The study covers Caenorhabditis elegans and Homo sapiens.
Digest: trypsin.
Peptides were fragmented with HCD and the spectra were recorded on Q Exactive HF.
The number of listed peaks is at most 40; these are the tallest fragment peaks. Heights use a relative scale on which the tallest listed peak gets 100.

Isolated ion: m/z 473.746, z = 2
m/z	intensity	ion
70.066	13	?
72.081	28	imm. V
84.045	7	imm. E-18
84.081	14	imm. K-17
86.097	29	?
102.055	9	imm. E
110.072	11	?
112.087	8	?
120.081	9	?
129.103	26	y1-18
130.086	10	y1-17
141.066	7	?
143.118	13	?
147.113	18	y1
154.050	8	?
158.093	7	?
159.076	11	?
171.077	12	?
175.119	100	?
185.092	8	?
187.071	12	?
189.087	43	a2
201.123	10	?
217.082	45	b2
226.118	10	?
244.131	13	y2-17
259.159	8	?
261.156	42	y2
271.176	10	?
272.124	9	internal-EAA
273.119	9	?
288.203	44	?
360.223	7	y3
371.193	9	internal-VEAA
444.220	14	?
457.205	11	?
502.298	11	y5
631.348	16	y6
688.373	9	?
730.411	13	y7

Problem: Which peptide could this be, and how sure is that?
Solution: SEVEAAVNK
Confidence: near certain
Other contenders: none in contention

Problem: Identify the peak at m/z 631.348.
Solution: The ion y6 accounts for m/z 631.348: the last 6 residues (EAAVNK), charge 1+.